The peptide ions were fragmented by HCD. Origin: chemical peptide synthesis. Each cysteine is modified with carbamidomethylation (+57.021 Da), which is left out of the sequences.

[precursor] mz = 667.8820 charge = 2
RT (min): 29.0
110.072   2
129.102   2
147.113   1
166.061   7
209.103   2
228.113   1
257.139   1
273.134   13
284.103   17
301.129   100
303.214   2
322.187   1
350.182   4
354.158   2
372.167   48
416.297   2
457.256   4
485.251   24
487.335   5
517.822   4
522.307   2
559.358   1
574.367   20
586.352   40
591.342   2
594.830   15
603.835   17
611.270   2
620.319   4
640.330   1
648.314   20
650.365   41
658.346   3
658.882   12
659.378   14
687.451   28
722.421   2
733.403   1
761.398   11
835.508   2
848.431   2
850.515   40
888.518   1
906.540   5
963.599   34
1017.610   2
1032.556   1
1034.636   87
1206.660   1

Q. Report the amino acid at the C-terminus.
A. Lysine [K].

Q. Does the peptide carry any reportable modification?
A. No.

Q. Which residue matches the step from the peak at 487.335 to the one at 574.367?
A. gap=87.032; residue=serine (S); residue mass=87.032

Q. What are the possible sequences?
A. YHALYISALRK (prob. 0.99)

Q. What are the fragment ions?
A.
Imm-H	110.072
y1-H2O	129.102
y1	147.113
internal HA	209.103
a2	273.134
b2	301.129
y2	303.214
internal HAL	322.187
b3-H2O	354.158
b3	372.167
y3	416.297
a4	457.256
b4	485.251
y4	487.335
y9++	517.822
y5	574.367
y10++	586.352
b10++	594.830
a5	620.319
b5	648.314
precursor-H2O++	658.882
precursor-H2O++ isotope	659.378
y6	687.451
a6	733.403
b6	761.398
b7	848.431
y7	850.515
y8	963.599
y9-NH3	1017.610
b9	1032.556
y9	1034.636

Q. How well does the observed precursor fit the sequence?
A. theoretical_mz=667.8826; error=-0.9 ppm.